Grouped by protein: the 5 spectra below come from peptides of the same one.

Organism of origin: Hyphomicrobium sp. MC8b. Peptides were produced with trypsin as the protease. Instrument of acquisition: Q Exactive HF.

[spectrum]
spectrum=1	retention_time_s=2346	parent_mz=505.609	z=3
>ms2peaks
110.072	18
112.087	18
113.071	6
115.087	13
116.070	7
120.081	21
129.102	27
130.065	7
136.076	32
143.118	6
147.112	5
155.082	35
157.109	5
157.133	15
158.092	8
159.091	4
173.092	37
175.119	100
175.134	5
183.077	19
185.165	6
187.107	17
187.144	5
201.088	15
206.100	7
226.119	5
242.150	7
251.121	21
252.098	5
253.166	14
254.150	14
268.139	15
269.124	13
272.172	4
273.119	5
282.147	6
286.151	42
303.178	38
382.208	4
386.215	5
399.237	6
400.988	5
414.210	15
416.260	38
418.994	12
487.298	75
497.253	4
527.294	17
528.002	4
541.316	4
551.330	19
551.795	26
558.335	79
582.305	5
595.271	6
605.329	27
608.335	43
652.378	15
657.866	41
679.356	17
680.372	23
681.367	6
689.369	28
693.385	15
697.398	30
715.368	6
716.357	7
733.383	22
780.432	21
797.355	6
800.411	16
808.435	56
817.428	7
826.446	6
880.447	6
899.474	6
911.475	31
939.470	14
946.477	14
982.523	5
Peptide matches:
  EAVLREQMAAIQR | 99%
Identified fragments:
Imm-R-17: 112.087
y1-18: 157.109
y1-17: 158.092
a2: 173.092
y1: 175.119
b2-18: 183.077
b2: 201.088
int(IQ): 242.150
b3-18: 282.147
y2-17: 286.151
y2: 303.178
y3-17: 399.237
int(REQ): 414.210
y3: 416.260
y4: 487.298
int(LREQ): 527.294
y5-17: 541.316
b5-18: 551.330
y9(2+): 551.795
y5: 558.335
y10(2+): 608.335
y11(2+): 657.866
b6-18: 680.372
b6-17: 681.367
y6: 689.369
y12(2+): 693.385
y7-17: 800.411
b7-18: 808.435
y7: 817.428
b7: 826.446
b8-18: 939.470
y8: 946.477

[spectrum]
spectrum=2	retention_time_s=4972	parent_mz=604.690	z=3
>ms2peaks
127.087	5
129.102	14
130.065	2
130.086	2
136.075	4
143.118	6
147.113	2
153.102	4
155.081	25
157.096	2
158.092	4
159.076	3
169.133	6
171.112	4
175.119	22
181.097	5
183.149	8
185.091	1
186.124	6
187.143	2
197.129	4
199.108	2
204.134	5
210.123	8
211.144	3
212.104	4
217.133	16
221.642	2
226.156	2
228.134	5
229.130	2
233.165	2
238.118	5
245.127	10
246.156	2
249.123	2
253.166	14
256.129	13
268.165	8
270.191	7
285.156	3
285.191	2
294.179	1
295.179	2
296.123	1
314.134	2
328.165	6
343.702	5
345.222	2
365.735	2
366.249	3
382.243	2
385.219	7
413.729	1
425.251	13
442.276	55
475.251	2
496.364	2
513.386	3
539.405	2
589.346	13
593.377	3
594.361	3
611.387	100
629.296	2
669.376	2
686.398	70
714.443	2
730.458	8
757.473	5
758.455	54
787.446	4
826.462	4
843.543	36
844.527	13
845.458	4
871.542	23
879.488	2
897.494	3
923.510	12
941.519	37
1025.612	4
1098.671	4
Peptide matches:
  IRILDFIPGTPFPVAR | 99%
Identified fragments:
b2-17(2+): 127.087
int(VA-28): 143.118
int(PG): 155.081
y1-17: 158.092
int(GT): 159.076
int(PV-28): 169.133
int(VA): 171.112
y1: 175.119
int(TP-18): 181.097
int(IP-28): 183.149
int(PV): 197.129
int(TP): 199.108
int(IP): 211.144
int(PF-28): 217.133
y4(2+): 221.642
y2-17: 229.130
int(PGT-18): 238.118
int(PF): 245.127
y2: 246.156
b2-17: 253.166
int(PGT): 256.129
int(IPG): 268.165
b2: 270.191
y5(2+): 295.179
y6(2+): 343.702
y3: 345.222
b3-17: 366.249
y7-18(2+): 385.219
y8-18(2+): 413.729
y4-17: 425.251
y4: 442.276
b4: 496.364
y5: 589.346
b5-18: 593.377
b5-17: 594.361
b5: 611.387
y6-17: 669.376
y6: 686.398
a6: 730.458
b6: 758.455
y7: 787.446
y8-18: 826.462
a7: 843.543
b7: 871.542
y9-18: 923.510
y9: 941.519
b9: 1025.612

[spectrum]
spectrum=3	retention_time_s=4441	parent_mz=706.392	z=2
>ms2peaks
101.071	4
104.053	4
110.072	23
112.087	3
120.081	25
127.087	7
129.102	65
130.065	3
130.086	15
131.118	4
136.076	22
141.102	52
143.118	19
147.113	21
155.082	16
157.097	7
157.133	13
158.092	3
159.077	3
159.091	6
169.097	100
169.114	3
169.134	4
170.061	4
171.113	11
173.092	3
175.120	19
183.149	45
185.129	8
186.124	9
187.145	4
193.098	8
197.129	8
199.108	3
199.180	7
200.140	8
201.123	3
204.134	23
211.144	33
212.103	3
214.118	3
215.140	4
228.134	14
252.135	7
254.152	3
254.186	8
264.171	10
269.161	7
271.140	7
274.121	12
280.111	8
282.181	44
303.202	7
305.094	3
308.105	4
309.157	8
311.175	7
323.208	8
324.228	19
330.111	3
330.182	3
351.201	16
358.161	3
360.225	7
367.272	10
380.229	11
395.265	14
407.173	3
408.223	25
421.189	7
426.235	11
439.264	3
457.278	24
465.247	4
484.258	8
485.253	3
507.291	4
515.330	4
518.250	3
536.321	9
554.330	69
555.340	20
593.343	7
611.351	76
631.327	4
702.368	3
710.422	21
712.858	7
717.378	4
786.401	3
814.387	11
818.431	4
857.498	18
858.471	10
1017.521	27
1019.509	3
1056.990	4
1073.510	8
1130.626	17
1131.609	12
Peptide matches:
  APILC(cam)FVGPPGVGK | 99%
Identified fragments:
Imm-F: 120.081
int(GP-28): 127.087
y1-18: 129.102
y1-17: 130.086
a2: 141.102
y1: 147.113
int(GP): 155.082
int(VG): 157.097
b2: 169.097
int(PI-28): 183.149
y2-18: 186.124
y2: 204.134
int(PI): 211.144
int(GVG): 214.118
int(GPP): 252.135
int(VGP): 254.152
a3: 254.186
b3-18: 264.171
int(LC(cam)): 274.121
int(C(cam)F-28): 280.111
b3: 282.181
y3: 303.202
int(C(cam)F): 308.105
int(GPPG): 309.157
int(PGVG): 311.175
int(PIL): 324.228
int(VGPP): 351.201
y4: 360.225
a4: 367.272
b4: 395.265
int(C(cam)FV): 407.173
int(PPGVG): 408.223
int(LC(cam)F): 421.189
y5: 457.278
int(PILC(cam)): 484.258
y6: 554.330
y7: 611.351
int(PILC(cam)F): 631.327
b6: 702.368
y8: 710.422
y9: 857.498
y10: 1017.521

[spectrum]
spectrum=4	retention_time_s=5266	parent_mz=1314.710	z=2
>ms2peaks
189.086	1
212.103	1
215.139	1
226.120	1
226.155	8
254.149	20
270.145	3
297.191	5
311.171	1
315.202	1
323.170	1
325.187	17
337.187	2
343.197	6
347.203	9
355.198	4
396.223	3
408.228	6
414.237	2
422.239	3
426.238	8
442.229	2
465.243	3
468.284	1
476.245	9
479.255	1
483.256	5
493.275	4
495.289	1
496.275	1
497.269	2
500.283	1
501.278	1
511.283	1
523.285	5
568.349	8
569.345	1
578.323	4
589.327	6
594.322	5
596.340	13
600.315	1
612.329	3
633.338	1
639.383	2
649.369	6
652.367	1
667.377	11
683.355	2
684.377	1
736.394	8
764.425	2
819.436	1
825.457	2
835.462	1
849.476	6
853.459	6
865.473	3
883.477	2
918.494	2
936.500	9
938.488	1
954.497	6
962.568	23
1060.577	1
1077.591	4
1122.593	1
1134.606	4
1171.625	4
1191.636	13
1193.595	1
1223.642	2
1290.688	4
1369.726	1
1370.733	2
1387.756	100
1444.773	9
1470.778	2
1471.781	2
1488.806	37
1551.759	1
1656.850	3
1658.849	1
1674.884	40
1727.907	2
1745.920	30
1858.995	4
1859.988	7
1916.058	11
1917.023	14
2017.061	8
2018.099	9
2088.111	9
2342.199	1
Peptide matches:
  TSVPGVATGLAWTPVGGDILFIEATR | 99%
Identified fragments:
b2: 189.086
int(VPG): 254.149
b3-18: 270.145
int(PVGG): 311.171
int(PGVA): 325.187
int(ATGL): 343.197
y3: 347.203
int(TPVG): 355.198
b5: 442.229
y4: 476.245
int(PGVATG): 483.256
b6-18: 523.285
y5: 589.327
b7-18: 594.322
b7: 612.329
y6: 736.394
y7: 849.476
b10-18: 865.473
b10: 883.477
b11-18: 936.500
y8: 962.568
y9-17: 1060.577
y9: 1077.591
y22(2+): 1122.593
y10: 1134.606
y11: 1191.636
b13-18: 1223.642
y12: 1290.688
y13-18: 1369.726
y13-17: 1370.733
y13: 1387.756
y14-18: 1470.778
y14-17: 1471.781
y14: 1488.806
y15-18: 1656.850
y15: 1674.884
y16-18: 1727.907
y16: 1745.920
y17: 1858.995
y17 isotope: 1859.988
y18: 1916.058
y19: 2017.061
y20: 2088.111

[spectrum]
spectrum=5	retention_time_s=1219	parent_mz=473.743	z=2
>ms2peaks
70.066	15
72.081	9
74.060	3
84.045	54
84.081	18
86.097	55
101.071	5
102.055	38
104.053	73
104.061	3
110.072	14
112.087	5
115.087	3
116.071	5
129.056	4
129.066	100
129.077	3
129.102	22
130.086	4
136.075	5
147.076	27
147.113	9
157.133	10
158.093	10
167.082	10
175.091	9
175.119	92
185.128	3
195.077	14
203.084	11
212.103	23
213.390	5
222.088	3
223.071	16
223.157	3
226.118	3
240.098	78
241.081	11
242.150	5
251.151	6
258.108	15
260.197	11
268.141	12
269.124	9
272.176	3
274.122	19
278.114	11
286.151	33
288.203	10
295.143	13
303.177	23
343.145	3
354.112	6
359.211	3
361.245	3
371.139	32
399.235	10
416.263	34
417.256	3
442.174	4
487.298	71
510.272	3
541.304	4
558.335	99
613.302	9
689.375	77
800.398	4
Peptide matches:
  EQMAAIQR | 99%
Identified fragments:
Imm-E-18: 84.045
Imm-L/I: 86.097
Imm-Q: 101.071
a1: 102.055
Imm-M: 104.053
Imm-R-17: 112.087
int(AI-28): 157.133
y1-17: 158.093
int(MA-28): 175.091
y1: 175.119
int(AI): 185.128
int(MA): 203.084
b2-18: 240.098
b2-17: 241.081
int(IQ): 242.150
b2: 258.108
int(MAA): 274.122
y2-17: 286.151
y2: 303.177
b3-18: 371.139
y3-17: 399.235
y3: 416.263
b4-18: 442.174
y4: 487.298
y5-17: 541.304
y5: 558.335
y6: 689.375

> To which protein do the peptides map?
Lon protease (lon, N0B9R5, Hyphomicrobium denitrificans).

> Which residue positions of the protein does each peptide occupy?
IRILDFIPGTPFPVAR (119-134), EAVLREQMAAIQR (248-260), EQMAAIQR (253-260), APILCFVGPPGVGK (370-383), TSVPGVATGLAWTPVGGDILFIEATR (613-638).

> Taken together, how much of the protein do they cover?
The coverage comes to 69 of 804 residues, or 9%.